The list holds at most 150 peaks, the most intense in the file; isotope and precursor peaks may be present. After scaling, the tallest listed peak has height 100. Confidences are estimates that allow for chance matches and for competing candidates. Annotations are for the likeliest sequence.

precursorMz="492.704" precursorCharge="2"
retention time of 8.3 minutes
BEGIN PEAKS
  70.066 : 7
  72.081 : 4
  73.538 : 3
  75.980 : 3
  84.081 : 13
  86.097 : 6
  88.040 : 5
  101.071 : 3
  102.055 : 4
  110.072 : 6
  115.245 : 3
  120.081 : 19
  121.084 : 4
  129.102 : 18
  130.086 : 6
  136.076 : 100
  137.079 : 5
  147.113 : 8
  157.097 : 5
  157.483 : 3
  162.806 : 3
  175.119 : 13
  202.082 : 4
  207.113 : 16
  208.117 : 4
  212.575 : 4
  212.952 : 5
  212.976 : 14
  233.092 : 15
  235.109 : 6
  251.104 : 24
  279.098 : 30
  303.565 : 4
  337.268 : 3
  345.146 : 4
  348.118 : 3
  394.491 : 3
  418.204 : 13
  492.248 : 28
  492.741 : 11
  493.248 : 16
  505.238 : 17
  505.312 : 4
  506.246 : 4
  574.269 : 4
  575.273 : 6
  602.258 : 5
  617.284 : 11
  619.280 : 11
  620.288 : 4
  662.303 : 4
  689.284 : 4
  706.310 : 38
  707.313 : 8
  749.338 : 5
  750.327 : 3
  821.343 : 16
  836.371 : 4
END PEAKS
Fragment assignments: y1 at 175.12; y4 at 418.20; y5 at 505.24; y6 at 619.28; y7 at 706.31; y8 at 821.34; b2 at 279.10; y6-17 at 602.26; y7-17 at 689.28; y7-17(2+) at 345.15; b3-18 at 348.12; a2 at 251.10; internal-SN at 202.08; D immonium at 88.04; E immonium at 102.06; Y immonium at 136.08; Y immonium M+1 at 137.08; y5 M+1 at 506.25; y6 M+1 at 620.29; y7 M+1 at 707.31
Proposed peptides:
- YDSNSGGER 0.99
Formula: C38H57N13O18
Theoretical neutral mass: 983.3945 Da
Intensity explained: 52%

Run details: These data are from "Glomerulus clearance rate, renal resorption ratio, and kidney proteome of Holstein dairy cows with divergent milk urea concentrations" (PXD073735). Taxon: Bos taurus. Experimental condition: strain: German Holstein; material: kidney cortex and medulla; medium: total mixed ration, 15% crude protein. enzyme=trypsin. MS instrument: Q Exactive HF.